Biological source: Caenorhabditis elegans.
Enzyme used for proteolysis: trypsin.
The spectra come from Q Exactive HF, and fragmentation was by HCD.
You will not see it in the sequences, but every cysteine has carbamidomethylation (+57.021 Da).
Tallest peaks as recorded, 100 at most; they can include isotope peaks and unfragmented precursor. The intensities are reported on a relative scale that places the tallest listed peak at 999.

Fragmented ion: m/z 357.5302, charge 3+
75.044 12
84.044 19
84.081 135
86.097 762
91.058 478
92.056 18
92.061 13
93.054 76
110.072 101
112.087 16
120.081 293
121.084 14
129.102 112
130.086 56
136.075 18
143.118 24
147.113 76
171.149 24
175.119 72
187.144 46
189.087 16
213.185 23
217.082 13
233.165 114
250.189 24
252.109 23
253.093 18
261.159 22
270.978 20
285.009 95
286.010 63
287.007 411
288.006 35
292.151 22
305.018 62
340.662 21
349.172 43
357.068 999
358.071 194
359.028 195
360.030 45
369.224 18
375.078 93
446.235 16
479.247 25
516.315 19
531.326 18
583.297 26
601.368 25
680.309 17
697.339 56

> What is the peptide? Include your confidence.
LFINHNNAK, 99%

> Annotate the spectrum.
86.097 L/I immonium, 120.081 F immonium, 84.081 K-NH3 immonium, 233.165 a2, 129.102 y1-H2O, 110.072 H immonium, 147.113 y1, 130.086 y1-NH3, 697.339 y6, 349.172 y6++, 583.297 y5, 479.247 y8++, 252.109 internal NH, 261.159 b2, 292.151 y5++, 340.662 y6-NH3++, 680.309 y6-NH3, 446.235 y4, 121.084 F immonium isotope

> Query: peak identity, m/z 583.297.
The peak at m/z 583.297 is y5: the last 5 residues (HNNAK), charge 1+.

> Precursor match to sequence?
Against the calculated m/z of 357.5296, the error is +1.8 ppm.

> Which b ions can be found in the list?
b2.

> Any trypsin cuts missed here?
There are none.